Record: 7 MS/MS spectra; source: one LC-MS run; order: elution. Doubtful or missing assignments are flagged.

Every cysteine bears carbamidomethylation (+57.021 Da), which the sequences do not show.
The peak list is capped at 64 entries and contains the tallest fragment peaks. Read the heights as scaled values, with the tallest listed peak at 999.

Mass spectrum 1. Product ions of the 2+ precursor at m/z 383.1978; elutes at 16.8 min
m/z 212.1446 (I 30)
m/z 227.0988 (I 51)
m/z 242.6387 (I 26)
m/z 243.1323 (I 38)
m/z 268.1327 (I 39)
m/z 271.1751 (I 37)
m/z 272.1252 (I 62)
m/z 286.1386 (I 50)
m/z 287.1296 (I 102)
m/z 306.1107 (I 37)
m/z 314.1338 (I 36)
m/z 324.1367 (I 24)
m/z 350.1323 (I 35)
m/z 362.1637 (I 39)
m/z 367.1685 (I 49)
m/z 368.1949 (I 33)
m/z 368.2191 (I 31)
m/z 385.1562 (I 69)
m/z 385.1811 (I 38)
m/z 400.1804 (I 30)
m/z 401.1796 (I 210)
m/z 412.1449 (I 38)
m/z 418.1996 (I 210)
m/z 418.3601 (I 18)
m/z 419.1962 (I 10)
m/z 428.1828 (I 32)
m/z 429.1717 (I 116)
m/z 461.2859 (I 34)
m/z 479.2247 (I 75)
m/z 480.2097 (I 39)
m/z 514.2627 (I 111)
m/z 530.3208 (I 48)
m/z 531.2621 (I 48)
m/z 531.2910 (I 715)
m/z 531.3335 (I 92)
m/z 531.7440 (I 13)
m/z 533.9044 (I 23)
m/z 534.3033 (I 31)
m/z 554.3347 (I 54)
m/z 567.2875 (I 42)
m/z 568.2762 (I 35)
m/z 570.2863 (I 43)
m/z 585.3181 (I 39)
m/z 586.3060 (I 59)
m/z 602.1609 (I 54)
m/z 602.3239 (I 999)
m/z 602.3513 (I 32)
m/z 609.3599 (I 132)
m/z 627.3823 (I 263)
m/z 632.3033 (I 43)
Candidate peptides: no confident match
Precursor neutral mass: 764.381 Da

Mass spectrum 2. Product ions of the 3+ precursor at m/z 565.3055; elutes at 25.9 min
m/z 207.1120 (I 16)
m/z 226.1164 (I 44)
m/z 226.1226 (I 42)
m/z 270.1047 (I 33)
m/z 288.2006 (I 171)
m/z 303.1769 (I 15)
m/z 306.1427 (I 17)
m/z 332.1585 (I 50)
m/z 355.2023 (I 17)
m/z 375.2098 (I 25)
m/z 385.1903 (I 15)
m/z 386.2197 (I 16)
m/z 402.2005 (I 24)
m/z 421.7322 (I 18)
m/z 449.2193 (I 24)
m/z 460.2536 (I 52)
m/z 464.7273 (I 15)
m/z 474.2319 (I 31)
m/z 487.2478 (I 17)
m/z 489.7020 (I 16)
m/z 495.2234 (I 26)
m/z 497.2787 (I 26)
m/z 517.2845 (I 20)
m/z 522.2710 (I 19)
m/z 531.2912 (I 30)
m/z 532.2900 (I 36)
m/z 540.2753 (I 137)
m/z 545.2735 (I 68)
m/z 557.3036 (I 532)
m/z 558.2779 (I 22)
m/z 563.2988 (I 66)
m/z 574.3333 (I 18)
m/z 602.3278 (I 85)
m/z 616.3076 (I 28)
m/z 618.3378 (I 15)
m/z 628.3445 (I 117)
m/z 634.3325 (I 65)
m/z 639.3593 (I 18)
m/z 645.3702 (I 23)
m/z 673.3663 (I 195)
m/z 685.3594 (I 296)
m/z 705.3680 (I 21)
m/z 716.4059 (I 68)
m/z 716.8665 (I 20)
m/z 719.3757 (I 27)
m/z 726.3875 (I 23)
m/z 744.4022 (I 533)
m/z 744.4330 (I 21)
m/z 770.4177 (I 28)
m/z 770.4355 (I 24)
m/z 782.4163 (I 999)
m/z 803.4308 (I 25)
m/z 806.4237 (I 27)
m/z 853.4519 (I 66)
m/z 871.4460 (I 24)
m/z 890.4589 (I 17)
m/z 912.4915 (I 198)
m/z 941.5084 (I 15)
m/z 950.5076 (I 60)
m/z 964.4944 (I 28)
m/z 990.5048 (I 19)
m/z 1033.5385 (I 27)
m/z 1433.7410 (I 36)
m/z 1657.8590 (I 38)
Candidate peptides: {"KPAYAAAAPAPGAPGDLR": "99%"}
Formula: C76H120N22O22
Precursor error: -0.0 ppm
Cleavages seen: 11 of 17
Precursor neutral mass: 1692.895 Da
Order taken from the database: K1-Y4, P14-D16, L17-R18
Identified fragments: y2+ = 288.2006, y5+ = 557.3036, y6+ = 628.3445, y7+ = 685.3594, y8+ = 782.4163, y9+ = 853.4519, y10+ = 950.5076, b4+ = 460.2536, b5+ = 531.2912, b6+ = 602.3278, b7+ = 673.3663, b8+ = 744.4022, b10+ = 912.4915, y5-NH3+ = 540.2753, b8-H2O+ = 726.3875, a6+ = 574.3333, a7+ = 645.3702, a8+ = 716.4059, internal-APG = 226.1164, internal-AYA = 306.1427, internal-PAY = 332.1585, internal-PAYAA = 474.2319, internal-PAYAAA = 545.2735
Likely co-fragmented peptide: YVGRPASASTAAGLMSR (3+, m/z 565.63): y5+ = 563.2988, y6+ = 634.3325, y7+ = 705.3680, b10+ = 990.5048

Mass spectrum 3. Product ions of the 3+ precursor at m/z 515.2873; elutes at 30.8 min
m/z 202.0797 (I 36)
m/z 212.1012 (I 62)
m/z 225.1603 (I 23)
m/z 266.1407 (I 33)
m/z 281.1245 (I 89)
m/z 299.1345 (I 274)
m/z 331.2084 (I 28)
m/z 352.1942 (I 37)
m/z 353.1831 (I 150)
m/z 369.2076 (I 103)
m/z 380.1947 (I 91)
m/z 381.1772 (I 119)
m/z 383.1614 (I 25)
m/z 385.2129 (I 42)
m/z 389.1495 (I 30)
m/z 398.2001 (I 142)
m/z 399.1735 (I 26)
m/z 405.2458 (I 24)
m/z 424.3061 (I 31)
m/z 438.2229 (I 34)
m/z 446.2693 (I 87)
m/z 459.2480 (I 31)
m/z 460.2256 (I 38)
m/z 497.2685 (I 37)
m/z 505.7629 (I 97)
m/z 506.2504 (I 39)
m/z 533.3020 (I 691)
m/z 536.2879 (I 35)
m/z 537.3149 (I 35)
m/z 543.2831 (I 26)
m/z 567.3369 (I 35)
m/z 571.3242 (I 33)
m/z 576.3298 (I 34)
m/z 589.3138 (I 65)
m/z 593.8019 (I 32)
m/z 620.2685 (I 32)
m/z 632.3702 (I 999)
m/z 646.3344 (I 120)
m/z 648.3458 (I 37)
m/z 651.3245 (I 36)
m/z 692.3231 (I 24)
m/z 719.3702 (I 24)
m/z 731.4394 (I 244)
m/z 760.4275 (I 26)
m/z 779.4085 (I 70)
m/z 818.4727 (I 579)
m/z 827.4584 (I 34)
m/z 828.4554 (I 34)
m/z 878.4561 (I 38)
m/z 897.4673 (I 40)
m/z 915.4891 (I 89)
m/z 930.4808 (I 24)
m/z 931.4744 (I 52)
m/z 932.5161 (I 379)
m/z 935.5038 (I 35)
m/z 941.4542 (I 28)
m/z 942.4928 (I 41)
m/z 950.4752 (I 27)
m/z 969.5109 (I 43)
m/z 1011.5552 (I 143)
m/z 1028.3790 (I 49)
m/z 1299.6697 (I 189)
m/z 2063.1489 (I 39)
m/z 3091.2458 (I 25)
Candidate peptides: unidentified
Precursor neutral mass: 1542.840 Da

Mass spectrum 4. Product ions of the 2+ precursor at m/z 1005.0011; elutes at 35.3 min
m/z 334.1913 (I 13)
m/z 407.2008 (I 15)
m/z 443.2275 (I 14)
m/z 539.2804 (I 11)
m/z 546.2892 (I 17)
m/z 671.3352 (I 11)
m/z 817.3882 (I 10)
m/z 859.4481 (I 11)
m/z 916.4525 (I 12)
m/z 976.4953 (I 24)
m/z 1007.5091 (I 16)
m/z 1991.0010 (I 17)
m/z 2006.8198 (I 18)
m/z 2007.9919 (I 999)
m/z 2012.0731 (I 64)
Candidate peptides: no peptide assigned
Precursor neutral mass: 2007.988 Da

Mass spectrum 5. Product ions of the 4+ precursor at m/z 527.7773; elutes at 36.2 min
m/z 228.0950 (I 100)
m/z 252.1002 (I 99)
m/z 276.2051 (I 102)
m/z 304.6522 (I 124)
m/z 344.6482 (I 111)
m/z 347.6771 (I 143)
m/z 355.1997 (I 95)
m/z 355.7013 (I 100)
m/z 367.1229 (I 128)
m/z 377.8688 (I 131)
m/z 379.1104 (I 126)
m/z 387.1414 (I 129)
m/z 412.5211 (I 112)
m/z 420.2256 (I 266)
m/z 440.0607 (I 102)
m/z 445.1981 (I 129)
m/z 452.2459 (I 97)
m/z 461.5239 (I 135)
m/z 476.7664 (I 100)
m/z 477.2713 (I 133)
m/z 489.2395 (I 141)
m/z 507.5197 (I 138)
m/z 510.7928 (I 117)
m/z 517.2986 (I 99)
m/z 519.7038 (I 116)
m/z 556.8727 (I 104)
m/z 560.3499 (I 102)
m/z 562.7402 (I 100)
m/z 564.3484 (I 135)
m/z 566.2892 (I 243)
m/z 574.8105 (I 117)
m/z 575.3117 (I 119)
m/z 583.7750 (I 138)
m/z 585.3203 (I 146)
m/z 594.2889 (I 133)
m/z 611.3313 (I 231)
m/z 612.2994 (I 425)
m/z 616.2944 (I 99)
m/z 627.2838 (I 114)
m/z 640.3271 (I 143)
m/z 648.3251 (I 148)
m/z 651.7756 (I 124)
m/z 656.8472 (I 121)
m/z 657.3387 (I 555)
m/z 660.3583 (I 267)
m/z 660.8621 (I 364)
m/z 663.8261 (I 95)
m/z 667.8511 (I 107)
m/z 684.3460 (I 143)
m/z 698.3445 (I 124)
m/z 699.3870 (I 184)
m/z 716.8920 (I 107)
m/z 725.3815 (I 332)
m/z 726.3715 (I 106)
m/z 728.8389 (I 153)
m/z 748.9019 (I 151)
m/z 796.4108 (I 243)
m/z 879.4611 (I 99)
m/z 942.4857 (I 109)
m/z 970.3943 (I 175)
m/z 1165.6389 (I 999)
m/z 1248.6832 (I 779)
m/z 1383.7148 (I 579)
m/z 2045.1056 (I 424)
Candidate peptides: {"KPDGDVLAM[+15.9949]NVIEEIHRR": "90%"}
Formula: C89H150N28O29S
Precursor error: -2.1 ppm
Cleavages seen: 7 of 17
Precursor neutral mass: 2107.080 Da
Order taken from the database: K1-V6, N10-V11, E14-R18
Identified fragments: y5++ = 355.7013, y6++ = 420.2256, y7++ = 476.7664, y9+ = 1165.6389, y10++ = 656.8472, y11+ = 1383.7148, y12++ = 748.9019, b6+ = 612.2994, b7+ = 725.3815, b8+ = 796.4108, y8-H2O++ = 517.2986, y9-NH3++ = 574.8105, y10-CH4SO+ = 1248.6832, y10-NH3++ = 648.3251, b6-H2O+ = 594.2889, y9-NH3++ M+1 = 575.3117

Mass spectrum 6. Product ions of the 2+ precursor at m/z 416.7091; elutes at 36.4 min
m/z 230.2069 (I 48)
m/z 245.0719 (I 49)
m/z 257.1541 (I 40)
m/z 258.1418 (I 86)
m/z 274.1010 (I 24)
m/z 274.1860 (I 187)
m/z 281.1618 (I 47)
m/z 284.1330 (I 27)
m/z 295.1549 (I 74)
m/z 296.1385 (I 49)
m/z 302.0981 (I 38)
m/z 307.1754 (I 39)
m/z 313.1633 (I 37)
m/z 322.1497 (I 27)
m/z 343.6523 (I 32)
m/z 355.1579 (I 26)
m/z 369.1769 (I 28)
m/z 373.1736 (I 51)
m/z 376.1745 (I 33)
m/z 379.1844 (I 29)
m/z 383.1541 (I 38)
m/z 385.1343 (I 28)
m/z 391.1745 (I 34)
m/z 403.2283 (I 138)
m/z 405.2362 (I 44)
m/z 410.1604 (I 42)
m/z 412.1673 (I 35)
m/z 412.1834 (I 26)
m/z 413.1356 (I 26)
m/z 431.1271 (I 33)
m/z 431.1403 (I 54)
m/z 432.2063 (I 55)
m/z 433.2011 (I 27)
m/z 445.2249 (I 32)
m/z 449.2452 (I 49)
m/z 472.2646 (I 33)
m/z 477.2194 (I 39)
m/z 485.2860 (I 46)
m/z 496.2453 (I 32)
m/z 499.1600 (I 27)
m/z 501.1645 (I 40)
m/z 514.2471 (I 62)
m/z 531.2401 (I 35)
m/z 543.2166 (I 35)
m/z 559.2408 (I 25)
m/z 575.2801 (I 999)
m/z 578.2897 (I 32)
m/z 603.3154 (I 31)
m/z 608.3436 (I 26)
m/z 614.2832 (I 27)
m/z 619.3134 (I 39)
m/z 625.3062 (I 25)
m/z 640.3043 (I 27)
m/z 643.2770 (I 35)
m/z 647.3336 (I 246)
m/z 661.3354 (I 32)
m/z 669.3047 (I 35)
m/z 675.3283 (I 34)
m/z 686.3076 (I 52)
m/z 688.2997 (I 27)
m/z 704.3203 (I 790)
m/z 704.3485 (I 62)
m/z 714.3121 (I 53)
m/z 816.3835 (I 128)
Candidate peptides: unidentified
Precursor neutral mass: 831.404 Da

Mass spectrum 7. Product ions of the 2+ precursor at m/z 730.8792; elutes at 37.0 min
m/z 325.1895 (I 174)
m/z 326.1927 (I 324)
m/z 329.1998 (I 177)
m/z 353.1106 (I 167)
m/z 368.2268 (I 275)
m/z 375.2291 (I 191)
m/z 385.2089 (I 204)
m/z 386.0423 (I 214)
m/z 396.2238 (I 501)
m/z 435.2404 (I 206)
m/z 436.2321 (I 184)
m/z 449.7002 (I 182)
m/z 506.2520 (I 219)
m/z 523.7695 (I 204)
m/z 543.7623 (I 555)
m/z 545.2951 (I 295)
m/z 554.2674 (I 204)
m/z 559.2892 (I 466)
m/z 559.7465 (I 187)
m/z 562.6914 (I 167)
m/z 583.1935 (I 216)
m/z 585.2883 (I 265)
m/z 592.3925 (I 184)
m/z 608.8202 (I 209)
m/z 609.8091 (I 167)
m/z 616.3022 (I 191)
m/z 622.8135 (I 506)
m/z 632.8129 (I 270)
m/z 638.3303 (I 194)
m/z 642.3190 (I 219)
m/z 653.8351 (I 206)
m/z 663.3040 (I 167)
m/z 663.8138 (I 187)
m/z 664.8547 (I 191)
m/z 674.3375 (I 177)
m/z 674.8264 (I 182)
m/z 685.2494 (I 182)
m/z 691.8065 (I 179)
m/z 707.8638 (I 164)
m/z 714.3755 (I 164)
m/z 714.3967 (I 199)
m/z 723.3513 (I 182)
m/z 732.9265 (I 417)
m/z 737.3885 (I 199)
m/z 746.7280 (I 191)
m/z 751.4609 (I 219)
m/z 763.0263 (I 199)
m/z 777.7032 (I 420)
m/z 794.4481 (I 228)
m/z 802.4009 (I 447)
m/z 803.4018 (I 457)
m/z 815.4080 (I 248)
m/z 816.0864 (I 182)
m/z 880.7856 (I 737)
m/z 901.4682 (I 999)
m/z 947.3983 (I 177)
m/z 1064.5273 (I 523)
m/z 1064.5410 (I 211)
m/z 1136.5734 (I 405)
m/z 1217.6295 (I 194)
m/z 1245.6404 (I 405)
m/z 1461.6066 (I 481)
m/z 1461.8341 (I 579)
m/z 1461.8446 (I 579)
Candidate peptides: not identified
Precursor neutral mass: 1459.744 Da
Seems to contain ions of: GGPLAYVQDGDVIR (2+, m/z 730.38): b4+ = 325.1895, b5+ = 396.2238, b6+ = 559.2892, y7+ = 802.4009, y8+ = 901.4682, y9+ = 1064.5410

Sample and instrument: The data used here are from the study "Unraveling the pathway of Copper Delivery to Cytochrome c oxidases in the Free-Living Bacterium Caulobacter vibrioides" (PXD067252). Sample origin: Caulobacter vibrioides NA1000. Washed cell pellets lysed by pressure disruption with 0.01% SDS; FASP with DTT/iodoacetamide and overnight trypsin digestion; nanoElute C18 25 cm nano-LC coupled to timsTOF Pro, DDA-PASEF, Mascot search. Experimental condition: strain: NA1000; material: whole cells. Digestion was done with trypsin. The mass spectrometer used for acquisition was timsTOF Pro.